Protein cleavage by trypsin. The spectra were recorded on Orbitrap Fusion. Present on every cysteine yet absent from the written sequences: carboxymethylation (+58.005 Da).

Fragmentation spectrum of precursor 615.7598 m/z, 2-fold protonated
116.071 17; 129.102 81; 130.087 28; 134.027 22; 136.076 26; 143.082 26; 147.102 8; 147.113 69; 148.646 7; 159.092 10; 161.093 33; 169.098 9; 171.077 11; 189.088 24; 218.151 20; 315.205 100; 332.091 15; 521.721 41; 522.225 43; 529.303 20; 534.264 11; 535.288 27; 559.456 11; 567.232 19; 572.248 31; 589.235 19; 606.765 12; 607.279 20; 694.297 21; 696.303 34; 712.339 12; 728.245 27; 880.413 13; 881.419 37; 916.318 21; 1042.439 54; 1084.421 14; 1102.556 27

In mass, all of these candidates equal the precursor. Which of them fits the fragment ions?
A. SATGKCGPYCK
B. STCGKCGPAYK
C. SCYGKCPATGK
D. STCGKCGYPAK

D. Ion matches (b and y): 3 for A, 9 for B, 3 for C and 12 for D.

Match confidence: near certain, 99%
Ions assigned: 147.113 y1 +K, 218.151 y2 +A, 315.205 y3 +P, 535.288 y5 +GY, 696.303 y6 +C, 881.419 y8 +GK, 1042.439 y9 +C, 521.721 y9²⁺, 572.248 y10²⁺ +T, 189.088 b2 +ST, 916.318 b8, 1084.421 b10 +PA, 129.102 y1-H2O, 130.087 y1-NH3, 171.077 b2-H2O, 332.091 b3-H2O, 161.093 a2, 606.765 precursor-H2O²⁺, 169.098 int PA, 136.076 imm(Y), 522.225 y9²⁺ iso1